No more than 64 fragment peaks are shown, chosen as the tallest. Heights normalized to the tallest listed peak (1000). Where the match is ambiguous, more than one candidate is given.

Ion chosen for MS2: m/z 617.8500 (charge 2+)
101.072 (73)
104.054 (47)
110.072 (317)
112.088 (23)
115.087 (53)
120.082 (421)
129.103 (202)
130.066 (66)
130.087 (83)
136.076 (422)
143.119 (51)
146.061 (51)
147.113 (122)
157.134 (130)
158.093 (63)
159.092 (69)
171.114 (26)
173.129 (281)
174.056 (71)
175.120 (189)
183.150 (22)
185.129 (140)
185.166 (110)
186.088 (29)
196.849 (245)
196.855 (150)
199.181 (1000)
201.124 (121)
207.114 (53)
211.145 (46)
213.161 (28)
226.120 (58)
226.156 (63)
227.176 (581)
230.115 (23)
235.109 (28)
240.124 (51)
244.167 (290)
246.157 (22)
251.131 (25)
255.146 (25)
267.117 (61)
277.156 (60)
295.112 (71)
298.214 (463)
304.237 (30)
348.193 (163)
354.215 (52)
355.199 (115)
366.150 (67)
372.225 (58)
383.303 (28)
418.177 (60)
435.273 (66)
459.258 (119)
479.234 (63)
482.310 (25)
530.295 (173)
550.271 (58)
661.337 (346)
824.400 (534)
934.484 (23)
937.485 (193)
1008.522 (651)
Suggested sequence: LIALYMASQPK
Certainty: 99%
Alternative assignments: none found
Mods: none
Molecular formula: C57H95N13O15S
Monoisotopic mass: 1233.6791 Da
Precursor error: +5.1 ppm
Share of listed intensity explained: 69%
From protein: Cytochrome c oxidase subunit 7A2-like, mitochondrial (COX7A2L, O14548)
Taxon: Homo sapiens
Observed mass: 1233.685 Da
Order not shown by the fragments: none
What each peak is: {"147.11": "y1", "244.17": "y2", "372.23": "y3", "459.26": "y4", "530.30": "y5", "661.34": "y6", "824.40": "y7", "937.49": "y8", "1008.52": "y9", "227.18": "b2", "298.21": "b3", "129.10": "y1-H2O", "130.09": "y1-NH3", "226.16": "y2-H2O", "354.22": "y3-H2O", "355.20": "y3-NH3", "199.18": "a2", "157.13": "internal IA-CO", "185.13": "internal IA", "226.12": "internal QP", "267.12": "internal YM-CO", "277.16": "internal LY", "295.11": "internal YM", "348.19": "internal ALY", "366.15": "internal YMA", "418.18": "internal MASQ", "479.23": "internal ALYM", "101.07": "Q immonium", "104.05": "M immonium", "136.08": "Y immonium"}

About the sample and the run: The origin of the sample is Homo sapiens. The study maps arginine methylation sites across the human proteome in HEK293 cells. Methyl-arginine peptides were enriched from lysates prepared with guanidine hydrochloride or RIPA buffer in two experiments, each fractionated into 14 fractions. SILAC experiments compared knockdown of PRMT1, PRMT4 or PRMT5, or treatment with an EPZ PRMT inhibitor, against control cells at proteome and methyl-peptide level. HEK293 cells lysed in guanidine hydrochloride or RIPA buffer, digested, methyl-arginine peptides immunoenriched (including monomethyl-arginine), fractionated into 14 fractions; SILAC for knockdown/inhibitor experiments; nano-UPLC on Q Exactive. Ion dissociation was performed by HCD.